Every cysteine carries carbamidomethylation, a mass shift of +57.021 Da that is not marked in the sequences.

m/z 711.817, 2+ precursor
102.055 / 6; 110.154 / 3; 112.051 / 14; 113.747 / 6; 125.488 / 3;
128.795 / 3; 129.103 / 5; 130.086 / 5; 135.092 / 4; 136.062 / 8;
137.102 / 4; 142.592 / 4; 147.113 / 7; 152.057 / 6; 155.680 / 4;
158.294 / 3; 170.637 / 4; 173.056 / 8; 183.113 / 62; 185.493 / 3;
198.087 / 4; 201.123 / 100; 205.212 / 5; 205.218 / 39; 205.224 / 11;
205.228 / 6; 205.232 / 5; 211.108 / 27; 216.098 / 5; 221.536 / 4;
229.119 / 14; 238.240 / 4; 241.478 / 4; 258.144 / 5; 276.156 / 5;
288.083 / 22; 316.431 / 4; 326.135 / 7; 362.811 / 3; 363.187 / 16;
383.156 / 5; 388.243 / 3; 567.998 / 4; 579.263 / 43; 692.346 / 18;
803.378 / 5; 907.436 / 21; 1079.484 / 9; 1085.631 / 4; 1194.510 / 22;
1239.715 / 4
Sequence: EVDGDSQLSESEK [secure]
Calculated mass: 1421.6158 Da
Explained intensity: 61%
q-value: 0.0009
Fragment matches:
* 102.06 = a1
* 129.10 = y1-H2O
* 130.09 = y1-NH3
* 147.11 = y1
* 173.06 = internal DG
* 198.09 = internal SQ-H2O
* 201.12 = a2
* 211.11 = b2-H2O
* 216.10 = internal SQ
* 229.12 = b2
* 258.14 = y2-H2O
* 276.16 = y2
* 288.08 = internal DGD
* 326.14 = b3-H2O
* 363.19 = y3
* 383.16 = b4-H2O
* 579.26 = y5
* 692.35 = y6
* 803.38 = y7-NH3
* 907.44 = y8
* 1079.48 = y10
* 1194.51 = y11

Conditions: Protein digestion was performed with trypsin. Instrument: Q Exactive.